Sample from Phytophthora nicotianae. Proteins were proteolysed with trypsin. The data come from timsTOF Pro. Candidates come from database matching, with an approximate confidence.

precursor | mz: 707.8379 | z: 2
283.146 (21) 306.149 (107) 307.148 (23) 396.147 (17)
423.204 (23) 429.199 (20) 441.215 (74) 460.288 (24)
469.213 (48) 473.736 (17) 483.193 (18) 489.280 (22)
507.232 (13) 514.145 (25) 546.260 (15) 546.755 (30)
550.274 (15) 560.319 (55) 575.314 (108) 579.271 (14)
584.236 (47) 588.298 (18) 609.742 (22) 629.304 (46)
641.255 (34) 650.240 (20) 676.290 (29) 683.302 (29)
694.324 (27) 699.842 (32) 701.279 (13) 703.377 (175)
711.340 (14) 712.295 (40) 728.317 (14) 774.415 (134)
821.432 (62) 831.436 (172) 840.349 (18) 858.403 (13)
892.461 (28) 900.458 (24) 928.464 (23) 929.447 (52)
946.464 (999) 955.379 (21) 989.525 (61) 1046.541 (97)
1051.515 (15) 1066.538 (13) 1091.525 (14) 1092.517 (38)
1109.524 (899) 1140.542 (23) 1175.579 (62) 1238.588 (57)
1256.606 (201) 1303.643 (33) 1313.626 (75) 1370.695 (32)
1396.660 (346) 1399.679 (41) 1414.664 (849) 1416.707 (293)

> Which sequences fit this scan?
TGFYN[Deamidated]GAQDTLAR
Conf.: 99%

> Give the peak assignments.
306.149,b3
441.215,a4
460.288,y4
469.213,b4
473.736,y9^2
483.193,int(GFYN[Deamidated])
546.260,y10-H2O^2
546.755,y10-NH3^2
575.314,y5
584.236,b5
641.255,b6
703.377,y6
712.295,b7
774.415,y7
831.436,y8
840.349,b8
928.464,y9-H2O
929.447,y9-NH3
946.464,y9
955.379,b9
1091.525,y10-H2O
1092.517,y10-NH3
1109.524,y10
1238.588,y11-H2O
1256.606,y11
1313.626,y12
1414.664,precursor